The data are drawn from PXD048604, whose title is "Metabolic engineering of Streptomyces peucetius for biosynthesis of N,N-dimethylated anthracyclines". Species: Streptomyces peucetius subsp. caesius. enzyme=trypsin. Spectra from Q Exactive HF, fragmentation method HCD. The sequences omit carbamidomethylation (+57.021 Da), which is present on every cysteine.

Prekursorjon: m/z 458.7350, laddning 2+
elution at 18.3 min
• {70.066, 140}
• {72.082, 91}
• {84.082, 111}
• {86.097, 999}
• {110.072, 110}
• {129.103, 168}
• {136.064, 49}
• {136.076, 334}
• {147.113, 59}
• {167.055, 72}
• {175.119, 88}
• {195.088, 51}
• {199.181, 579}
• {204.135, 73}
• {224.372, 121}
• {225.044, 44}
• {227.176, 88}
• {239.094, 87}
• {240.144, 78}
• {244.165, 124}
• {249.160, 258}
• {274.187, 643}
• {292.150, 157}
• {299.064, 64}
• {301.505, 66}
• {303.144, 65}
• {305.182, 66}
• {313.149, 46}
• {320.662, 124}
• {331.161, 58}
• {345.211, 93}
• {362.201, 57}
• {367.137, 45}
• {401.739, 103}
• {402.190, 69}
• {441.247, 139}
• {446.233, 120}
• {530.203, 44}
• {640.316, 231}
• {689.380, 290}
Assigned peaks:
y1 +R	175.119
y2 +V	274.187
y4 +GD	446.233
y5++ +H	292.150
y6 +G	640.316
y6++	320.662
y7++ +Y	402.190
a2	249.160
int GH	195.088
int GHGD	367.137
immonium V	72.082
immonium L/I	86.097
immonium H	110.072
immonium Y	136.076
Candidate: LYGHGDVR
Chance of being right: 0.99
Runners-up: none found
Formula: C40H61N13O12; Theoretical neutral mass: 915.4563 Da; Mass error: -0.9 ppm; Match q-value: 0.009; From protein: Sulfurtransferase (OGH68_16885, A0ABY6I7M7)